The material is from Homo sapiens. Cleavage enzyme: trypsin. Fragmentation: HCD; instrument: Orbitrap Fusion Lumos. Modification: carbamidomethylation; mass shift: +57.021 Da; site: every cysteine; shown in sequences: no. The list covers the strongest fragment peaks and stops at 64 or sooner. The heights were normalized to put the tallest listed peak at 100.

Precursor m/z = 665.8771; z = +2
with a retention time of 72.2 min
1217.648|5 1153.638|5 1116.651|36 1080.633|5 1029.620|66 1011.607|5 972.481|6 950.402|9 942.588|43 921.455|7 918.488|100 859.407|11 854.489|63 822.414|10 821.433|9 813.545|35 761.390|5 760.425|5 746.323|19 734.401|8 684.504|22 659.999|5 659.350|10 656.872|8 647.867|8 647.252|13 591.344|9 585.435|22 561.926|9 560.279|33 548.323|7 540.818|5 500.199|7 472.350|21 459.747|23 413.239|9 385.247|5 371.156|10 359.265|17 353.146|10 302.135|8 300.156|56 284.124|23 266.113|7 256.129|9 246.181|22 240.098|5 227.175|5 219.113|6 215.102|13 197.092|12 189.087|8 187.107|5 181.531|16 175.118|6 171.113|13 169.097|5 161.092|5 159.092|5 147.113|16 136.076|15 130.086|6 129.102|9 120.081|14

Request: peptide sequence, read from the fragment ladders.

The precursor m/z of 665.8771 at charge 2+ translates to a neutral mass of 1329.740 Da.

y ladder as read from the C-terminus, with water plus a proton (19.018) as the base:
y1 147.113: +128.095 = K
y2 246.181: +99.068 = V
y3 359.265: +113.084 = L/I
y4 472.350: +113.085 = L/I
y5 585.435: +113.085 = L/I
y6 684.504: +99.069 = V
y7 813.545: +129.041 = E
y8 942.588: +129.043 = E
y9 1029.620: +87.032 = S
y10 1116.651: +87.031 = S
Gap from the last y ion to MH+: 214.10 = a gap consistent with D + V

Beginning at a proton (1.007), read the b ions from the N-terminus:
b2 215.102: +214.095 = a gap consistent with D + V
b3 302.135: +87.033 = S
b? 647.252: +345.117 = a gap that this step does not resolve
b? 746.323: +99.071 = V
b? 859.407: +113.084 = L/I
b? 972.481: +113.074 = L/I
How far from the last b ion to MH+ minus water? 340.26 = a gap that this step does not resolve

Combined: [214.095 Da]SSEEVLLLVK. These steps give only the mass of each gap. Read L as L or I.

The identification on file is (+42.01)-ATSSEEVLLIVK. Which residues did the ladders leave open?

Gap 214.095 -> (+42.01)-AT (214.095)
Calculated mass 1329.739 Da; observed 1329.740 Da.

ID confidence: 0.99
Matched peaks:
y(1) +K	147.113
y(2) +V	246.181
y(3) +I	359.265
y(4) +L	472.350
y(5) +L	585.435
y(6) +V	684.504
y(7) +E	813.545
y(8) +E	942.588
y(9) +S	1029.620
y(10) +S	1116.651
b(2) +(+42.01)-AT	215.102
b(3) +S	302.135
b(6) +SEE	647.252
b(7) +V	746.323
b(8) +L	859.407
b(9) +L	972.481
y(1)-18	129.102
y(1)-17	130.086
y(9)-18	1011.607
b(2)-18	197.092
b(3)-18	284.124
b(4)-18	371.156
b(5)-18	500.199
a(2)	187.107
precursor-18^2	656.872
internal-TS-28	161.092
internal-TS	189.087
internal-LL	227.175